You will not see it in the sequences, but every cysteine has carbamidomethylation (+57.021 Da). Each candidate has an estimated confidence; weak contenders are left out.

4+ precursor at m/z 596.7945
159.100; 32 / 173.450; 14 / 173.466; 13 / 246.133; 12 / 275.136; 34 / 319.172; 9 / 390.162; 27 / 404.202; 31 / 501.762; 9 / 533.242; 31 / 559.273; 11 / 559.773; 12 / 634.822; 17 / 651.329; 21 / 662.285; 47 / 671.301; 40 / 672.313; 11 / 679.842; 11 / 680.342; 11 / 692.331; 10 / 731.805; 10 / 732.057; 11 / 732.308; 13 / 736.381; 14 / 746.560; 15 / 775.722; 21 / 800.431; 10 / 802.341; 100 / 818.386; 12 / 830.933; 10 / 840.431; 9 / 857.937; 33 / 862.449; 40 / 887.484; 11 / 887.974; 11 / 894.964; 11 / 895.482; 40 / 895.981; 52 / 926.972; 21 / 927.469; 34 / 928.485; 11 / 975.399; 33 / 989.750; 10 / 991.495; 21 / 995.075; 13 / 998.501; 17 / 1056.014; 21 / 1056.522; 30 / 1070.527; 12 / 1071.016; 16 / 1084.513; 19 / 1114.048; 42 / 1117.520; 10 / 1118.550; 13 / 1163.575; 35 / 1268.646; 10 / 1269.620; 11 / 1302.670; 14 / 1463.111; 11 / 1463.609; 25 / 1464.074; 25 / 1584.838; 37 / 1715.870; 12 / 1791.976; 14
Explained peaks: z1 = 159.100 | z2 = 246.133 | c2 = 275.136 | y3 = 319.172 | c3 = 390.162 | z4 = 404.202 | z9++ = 501.762 | z5 = 533.242 | z10++ = 559.273 | z10++ M+1 = 559.773 | c12++ = 634.822 | z12++ = 651.329 | z6 = 662.285 | c6 = 671.301 | z13++ = 679.842 | z13++ M+1 = 680.342 | c13++ = 692.331 | c7 = 802.341 | z7 = 818.386 | z16++ = 857.937 | c16++ = 862.449 | c17++ = 926.972 | c17++ M+1 = 927.469 | c18++ = 991.495 | z19++ = 998.501 | z20++ = 1056.014 | z20++ M+1 = 1056.522 | c20++ = 1070.527 | c10 = 1084.513 | c21++ = 1114.048 | z10 = 1117.520 | z10+H = 1118.550 | c12 = 1268.646 | z12+H = 1302.670 | z15+H = 1584.838 | z16+H = 1715.870
Candidate sequences:
- EQDSPPMKPGALDAIREETGSR (near certain)
Modified residues: none; Elemental formula: C98H162N30O37S; Calculated monoisotopic mass: 2383.1438 Da; Bond coverage: 14 of 21; Source protein: Reticulon-1 (Rtn1, Q8K0T0); Order not shown by the fragments: E1-Q2, S4-P6, K8-P9, A11-L12, A14-I15, T19-G20

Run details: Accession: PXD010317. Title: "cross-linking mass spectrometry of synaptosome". Sample from Mus musculus. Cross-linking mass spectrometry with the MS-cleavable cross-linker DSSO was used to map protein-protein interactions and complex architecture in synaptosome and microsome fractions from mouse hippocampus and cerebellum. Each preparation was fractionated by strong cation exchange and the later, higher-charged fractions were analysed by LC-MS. Recorded for this sample: run type: fraction series; strain: C57BL/6; material: cerebellum; extract: synaptosome fraction; treatment: DSSO cross-linking; fraction: SCX fraction 17. The peptides result from digestion with trypsin. Fragmentation by ETD; spectra measured on LTQ Orbitrap Elite.